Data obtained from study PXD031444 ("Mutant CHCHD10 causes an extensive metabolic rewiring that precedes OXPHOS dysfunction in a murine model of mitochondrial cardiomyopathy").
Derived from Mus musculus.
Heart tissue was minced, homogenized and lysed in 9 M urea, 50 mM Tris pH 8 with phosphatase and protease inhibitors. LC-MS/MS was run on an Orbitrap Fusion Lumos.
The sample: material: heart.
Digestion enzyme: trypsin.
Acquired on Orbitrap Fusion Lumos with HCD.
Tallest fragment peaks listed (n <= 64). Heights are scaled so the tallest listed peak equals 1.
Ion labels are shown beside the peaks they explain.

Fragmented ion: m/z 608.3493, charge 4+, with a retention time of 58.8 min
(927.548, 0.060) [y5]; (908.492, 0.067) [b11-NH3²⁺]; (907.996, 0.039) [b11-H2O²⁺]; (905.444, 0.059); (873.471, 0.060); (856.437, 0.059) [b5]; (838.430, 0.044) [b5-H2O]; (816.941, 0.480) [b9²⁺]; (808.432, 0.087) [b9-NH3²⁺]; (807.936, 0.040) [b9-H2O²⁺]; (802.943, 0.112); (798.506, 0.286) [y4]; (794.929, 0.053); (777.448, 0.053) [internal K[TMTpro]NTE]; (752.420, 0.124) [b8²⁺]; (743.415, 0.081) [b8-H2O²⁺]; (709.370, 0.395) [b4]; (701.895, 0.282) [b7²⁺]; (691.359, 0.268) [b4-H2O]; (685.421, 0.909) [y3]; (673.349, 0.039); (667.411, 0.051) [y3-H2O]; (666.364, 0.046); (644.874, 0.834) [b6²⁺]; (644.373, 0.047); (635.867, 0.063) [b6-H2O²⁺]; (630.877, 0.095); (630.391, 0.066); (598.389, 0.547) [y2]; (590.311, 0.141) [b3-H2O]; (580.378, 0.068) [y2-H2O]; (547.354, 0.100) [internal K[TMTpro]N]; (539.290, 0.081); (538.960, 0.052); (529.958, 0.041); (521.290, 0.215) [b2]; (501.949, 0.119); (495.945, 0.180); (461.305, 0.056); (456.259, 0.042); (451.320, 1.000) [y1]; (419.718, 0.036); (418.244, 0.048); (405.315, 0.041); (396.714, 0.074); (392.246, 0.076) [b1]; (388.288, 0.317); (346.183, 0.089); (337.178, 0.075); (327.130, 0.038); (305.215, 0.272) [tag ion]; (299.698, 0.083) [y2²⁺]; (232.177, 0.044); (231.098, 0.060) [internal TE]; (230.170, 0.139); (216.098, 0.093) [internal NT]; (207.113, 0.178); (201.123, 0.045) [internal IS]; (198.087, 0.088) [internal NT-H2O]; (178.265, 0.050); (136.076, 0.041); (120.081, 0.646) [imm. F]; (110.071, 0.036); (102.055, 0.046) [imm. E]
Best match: [TMTpro]-SESTFK[TMTpro]NTEISFK[TMTpro]
Est. probability: 99%
Modified residues: a TMTpro tag on the N-terminus, a TMTpro tag on K6 and a TMTpro tag on K13
Chemical formula: C91[13C]21H179N19[15N]6O33
Precursor mass error: +2.3 ppm
Intensity explained: 77%
Source protein: Fatty acid-binding protein, adipocyte (Fabp4, P04117)
Residues: 54-66
Order not fixed by the main ion series: S3-T4